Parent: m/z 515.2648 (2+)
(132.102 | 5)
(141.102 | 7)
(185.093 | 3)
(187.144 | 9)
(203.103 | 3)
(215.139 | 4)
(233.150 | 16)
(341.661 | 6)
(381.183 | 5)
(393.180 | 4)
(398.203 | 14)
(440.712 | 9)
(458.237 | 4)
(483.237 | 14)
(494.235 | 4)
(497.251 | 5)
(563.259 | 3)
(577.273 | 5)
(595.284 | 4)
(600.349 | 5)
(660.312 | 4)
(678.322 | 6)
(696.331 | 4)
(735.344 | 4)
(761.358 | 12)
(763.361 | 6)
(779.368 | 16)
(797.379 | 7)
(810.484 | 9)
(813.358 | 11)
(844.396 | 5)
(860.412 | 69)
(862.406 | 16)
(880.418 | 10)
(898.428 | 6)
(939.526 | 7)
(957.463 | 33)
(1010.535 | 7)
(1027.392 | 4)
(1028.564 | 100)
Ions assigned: 132.102 is y1; 233.150 is y2; 494.235 is b5; 595.284 is b6; 696.331 is b7; 797.379 is b8; 898.428 is b9; 215.139 is y2-18; 577.273 is b6-18; 678.322 is b7-18; 779.368 is b8-18; 880.418 is b9-18; 440.712 is b9-18^2
Call: TPHSATTTTL
Probability correct: 99%
Modifications: none | Molecular formula: C43H72N12O17 | Explained intensity: 21% | Protein match: Probable maltase-glucoamylase 2 (MGAM2, Q2M2H8) | Taxon: Homo sapiens | Neutral mass: 1028.515 Da | Order not shown by the fragments: T1-A5

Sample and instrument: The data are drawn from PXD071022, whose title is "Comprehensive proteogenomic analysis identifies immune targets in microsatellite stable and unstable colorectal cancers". The analysed material came from Homo sapiens. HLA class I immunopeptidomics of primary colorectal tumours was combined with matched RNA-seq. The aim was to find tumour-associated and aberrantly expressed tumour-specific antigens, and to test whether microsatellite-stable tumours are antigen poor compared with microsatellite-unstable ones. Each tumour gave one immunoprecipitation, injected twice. Keep in mind that nobody digested this sample with a protease before measuring it. The experiment used Orbitrap Ascend as its mass spectrometer.